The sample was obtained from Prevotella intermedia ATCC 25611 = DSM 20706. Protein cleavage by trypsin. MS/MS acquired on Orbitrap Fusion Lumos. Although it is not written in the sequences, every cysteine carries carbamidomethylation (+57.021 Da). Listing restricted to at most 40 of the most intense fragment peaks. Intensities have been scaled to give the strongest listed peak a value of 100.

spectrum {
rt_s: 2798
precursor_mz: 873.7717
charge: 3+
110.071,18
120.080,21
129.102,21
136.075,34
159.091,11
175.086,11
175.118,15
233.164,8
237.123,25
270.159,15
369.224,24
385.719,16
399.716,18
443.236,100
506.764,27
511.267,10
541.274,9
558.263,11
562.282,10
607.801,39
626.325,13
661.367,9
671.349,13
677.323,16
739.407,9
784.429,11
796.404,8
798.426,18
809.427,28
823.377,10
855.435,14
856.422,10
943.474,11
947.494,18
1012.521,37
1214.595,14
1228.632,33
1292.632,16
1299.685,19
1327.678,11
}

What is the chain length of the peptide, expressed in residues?
Residue count: 21.

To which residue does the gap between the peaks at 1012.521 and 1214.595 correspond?
The gap equals 202.074 and corresponds to tryptophan (W) with oxidation, which has a residue mass of 202.074.

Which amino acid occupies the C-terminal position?
Residue: arginine (R).

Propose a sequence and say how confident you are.
IDRLYHVDW[Oxidation]IPTM[Oxidation]YLIDPNGR - fairly confident, 85% or none of these - doubtful, 15%

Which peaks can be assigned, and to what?
110.07 immonium H
136.08 immonium Y
159.09 immonium W
175.12 y1+
399.72 b6++
443.24 y4+
506.76 b8++
558.26 y5+
607.80 b9++
661.37 b5+
671.35 y6+
784.43 y7+
798.43 b6+
947.49 y8+
1012.52 b8+
1214.60 b9+
1228.63 y11-CH4SO+
1292.63 y11+
1299.69 a10+
1327.68 b10+

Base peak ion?
The ion y4+ gives the peak at m/z 443.236; it corresponds to the last 4 residues (PNGR), charge 1+.

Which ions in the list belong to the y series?
y1, y4, y5, y6, y7, y8 and y11.

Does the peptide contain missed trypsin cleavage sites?
1 altogether: after R3.